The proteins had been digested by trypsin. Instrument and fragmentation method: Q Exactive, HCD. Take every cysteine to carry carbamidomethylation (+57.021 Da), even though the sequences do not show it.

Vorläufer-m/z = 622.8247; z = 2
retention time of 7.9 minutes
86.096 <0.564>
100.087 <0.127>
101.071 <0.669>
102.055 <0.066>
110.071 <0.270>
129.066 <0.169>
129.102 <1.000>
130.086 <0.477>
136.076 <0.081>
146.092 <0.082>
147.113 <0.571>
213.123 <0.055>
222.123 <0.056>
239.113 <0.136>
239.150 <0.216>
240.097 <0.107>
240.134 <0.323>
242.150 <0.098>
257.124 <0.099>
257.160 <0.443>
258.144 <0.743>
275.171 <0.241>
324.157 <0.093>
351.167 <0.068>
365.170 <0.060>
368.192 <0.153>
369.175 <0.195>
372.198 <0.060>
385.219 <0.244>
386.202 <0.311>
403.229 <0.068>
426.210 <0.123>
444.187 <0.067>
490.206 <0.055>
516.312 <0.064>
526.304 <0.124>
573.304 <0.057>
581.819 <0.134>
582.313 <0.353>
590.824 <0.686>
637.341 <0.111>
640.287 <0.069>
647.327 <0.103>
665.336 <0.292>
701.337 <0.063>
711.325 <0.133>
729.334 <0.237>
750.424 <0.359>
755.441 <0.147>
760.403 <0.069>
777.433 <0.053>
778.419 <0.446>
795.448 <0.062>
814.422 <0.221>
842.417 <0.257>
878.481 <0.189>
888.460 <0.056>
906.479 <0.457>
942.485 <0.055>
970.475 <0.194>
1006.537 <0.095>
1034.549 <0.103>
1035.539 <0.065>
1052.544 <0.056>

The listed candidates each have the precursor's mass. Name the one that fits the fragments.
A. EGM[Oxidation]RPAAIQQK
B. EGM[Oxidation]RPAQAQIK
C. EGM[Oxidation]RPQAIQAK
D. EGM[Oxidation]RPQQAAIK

Chosen: A (EGM[Oxidation]RPAAIQQK). Number of matched b and y ions: 10 for A, 3 for B, 3 for C and 3 for D.

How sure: 0.99
Peak annotations: 86.096 imm L/I | 101.071 imm Q | 102.055 a1 | 129.102 y1-H2O | 130.086 y1-NH3 | 147.113 y1 | 240.134 PAA internal | 257.160 y2-H2O | 258.144 y2-NH3 | 275.171 y2 | 365.170 b7++ | 385.219 y3-H2O | 386.202 y3-NH3 | 403.229 y3 | 426.210 b4-CH4SO | 490.206 b4 | 516.312 y4 | 590.824 precursor-CH4SO++ | 640.287 b6-H2O | 665.336 b7-CH4SO | 701.337 a7 | 711.325 b7-H2O | 729.334 b7 | 755.441 y7 | 778.419 b8-CH4SO | 814.422 a8 | 842.417 b8 | 906.479 b9-CH4SO | 942.485 a9 | 970.475 b9